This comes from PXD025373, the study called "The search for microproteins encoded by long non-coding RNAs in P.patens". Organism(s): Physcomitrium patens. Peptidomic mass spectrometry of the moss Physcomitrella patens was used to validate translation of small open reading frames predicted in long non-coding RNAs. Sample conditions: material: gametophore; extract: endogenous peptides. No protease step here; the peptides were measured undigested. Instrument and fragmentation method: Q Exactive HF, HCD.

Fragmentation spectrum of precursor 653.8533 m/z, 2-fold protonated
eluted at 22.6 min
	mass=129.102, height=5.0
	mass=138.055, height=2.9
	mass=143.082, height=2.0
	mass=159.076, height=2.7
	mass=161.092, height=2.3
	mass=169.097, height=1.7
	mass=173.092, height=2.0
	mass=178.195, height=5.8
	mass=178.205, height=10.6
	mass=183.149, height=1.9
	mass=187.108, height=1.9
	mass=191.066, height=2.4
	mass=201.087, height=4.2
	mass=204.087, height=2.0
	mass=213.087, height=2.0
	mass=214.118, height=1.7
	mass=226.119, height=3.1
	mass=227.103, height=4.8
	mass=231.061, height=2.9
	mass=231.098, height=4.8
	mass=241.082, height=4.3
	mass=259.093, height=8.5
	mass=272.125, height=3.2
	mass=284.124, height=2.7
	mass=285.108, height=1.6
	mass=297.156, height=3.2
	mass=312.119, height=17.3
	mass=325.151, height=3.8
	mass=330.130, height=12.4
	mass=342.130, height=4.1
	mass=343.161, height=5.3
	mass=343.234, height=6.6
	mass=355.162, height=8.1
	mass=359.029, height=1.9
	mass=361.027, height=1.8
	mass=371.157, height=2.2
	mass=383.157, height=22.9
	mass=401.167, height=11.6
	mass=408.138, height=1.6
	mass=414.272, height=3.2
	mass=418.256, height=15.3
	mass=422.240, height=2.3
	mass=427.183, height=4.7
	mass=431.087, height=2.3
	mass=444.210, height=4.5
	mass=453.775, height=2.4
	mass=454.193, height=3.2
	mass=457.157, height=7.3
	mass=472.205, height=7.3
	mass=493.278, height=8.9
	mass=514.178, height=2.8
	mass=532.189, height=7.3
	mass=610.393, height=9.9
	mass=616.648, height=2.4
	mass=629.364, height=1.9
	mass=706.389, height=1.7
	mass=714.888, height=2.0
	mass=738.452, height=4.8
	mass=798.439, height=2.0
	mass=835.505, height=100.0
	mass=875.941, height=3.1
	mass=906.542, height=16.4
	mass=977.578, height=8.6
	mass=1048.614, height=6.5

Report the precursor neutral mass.
1305.692 Da, which is the difference m/z − 1.00728 multiplied by 2.

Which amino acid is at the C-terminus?
K, lysine.

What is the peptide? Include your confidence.
EEAAAPGAPVAPVK, confident

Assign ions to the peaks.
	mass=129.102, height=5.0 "y1-H2O"
	mass=138.055, height=2.9 "unknown"
	mass=143.082, height=2.0 "int AA"
	mass=159.076, height=2.7 "unknown"
	mass=161.092, height=2.3 "unknown"
	mass=169.097, height=1.7 "int AP"
	mass=173.092, height=2.0 "int EA-CO"
	mass=178.195, height=5.8 "unknown"
	mass=178.205, height=10.6 "unknown"
	mass=183.149, height=1.9 "unknown"
	mass=187.108, height=1.9 "unknown"
	mass=191.066, height=2.4 "unknown"
	mass=201.087, height=4.2 "int EA"
	mass=204.087, height=2.0 "unknown"
	mass=213.087, height=2.0 "unknown"
	mass=214.118, height=1.7 "int AAA"
	mass=226.119, height=3.1 "int APG"
	mass=227.103, height=4.8 "unknown"
	mass=231.061, height=2.9 "unknown"
	mass=231.098, height=4.8 "a2"
	mass=241.082, height=4.3 "b2-H2O"
	mass=259.093, height=8.5 "b2"
	mass=272.125, height=3.2 "int EAA"
	mass=284.124, height=2.7 "unknown"
	mass=285.108, height=1.6 "unknown"
	mass=297.156, height=3.2 "int AAPG"
	mass=312.119, height=17.3 "b3-H2O"
	mass=325.151, height=3.8 "unknown"
	mass=330.130, height=12.4 "b3"
	mass=342.130, height=4.1 "unknown"
	mass=343.161, height=5.3 "int EAAA"
	mass=343.234, height=6.6 "y3"
	mass=355.162, height=8.1 "unknown"
	mass=359.029, height=1.9 "unknown"
	mass=361.027, height=1.8 "unknown"
	mass=371.157, height=2.2 "unknown"
	mass=383.157, height=22.9 "b4-H2O"
	mass=401.167, height=11.6 "b4"
	mass=408.138, height=1.6 "unknown"
	mass=414.272, height=3.2 "y4"
	mass=418.256, height=15.3 "y9++"
	mass=422.240, height=2.3 "int PGAPV"
	mass=427.183, height=4.7 "unknown"
	mass=431.087, height=2.3 "unknown"
	mass=444.210, height=4.5 "a5"
	mass=453.775, height=2.4 "y10++"
	mass=454.193, height=3.2 "b5-H2O"
	mass=457.157, height=7.3 "unknown"
	mass=472.205, height=7.3 "b5"
	mass=493.278, height=8.9 "int PGAPVA"
	mass=514.178, height=2.8 "unknown"
	mass=532.189, height=7.3 "unknown"
	mass=610.393, height=9.9 "y6"
	mass=616.648, height=2.4 "unknown"
	mass=629.364, height=1.9 "unknown"
	mass=706.389, height=1.7 "unknown"
	mass=714.888, height=2.0 "unknown"
	mass=738.452, height=4.8 "y8"
	mass=798.439, height=2.0 "unknown"
	mass=835.505, height=100.0 "y9"
	mass=875.941, height=3.1 "unknown"
	mass=906.542, height=16.4 "y10"
	mass=977.578, height=8.6 "y11"
	mass=1048.614, height=6.5 "y12"

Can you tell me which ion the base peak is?
Assignment for m/z 835.505: y9, i.e. the last 9 residues (PGAPVAPVK), charge 1+.